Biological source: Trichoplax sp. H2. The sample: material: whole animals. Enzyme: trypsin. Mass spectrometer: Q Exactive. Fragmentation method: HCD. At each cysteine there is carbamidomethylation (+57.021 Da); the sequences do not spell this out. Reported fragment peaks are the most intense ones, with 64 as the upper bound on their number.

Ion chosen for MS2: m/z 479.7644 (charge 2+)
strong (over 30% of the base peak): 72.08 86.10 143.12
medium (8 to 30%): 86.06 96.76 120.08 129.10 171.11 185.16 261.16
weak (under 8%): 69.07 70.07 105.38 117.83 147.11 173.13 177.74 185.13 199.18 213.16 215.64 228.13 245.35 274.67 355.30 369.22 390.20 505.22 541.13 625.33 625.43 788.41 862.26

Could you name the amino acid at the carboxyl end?
Lysine [K].

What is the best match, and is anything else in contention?
1. VAGLIDENK (99%)

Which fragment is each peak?
y1	147.11
y2	261.16
y3	390.20
y4	505.22
y7	788.41
b2	171.11
b3	228.13
y1-H2O	129.10
a2	143.12
V immonium	72.08
L/I immonium	86.10

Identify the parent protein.
Aldehyde dehydrogenase (TRIADDRAFT_59449, B3S5R6, Trichoplax adhaerens), residues 326 to 334.

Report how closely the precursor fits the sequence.
Referenced to the computed m/z of 479.7638, the error is +1.2 ppm.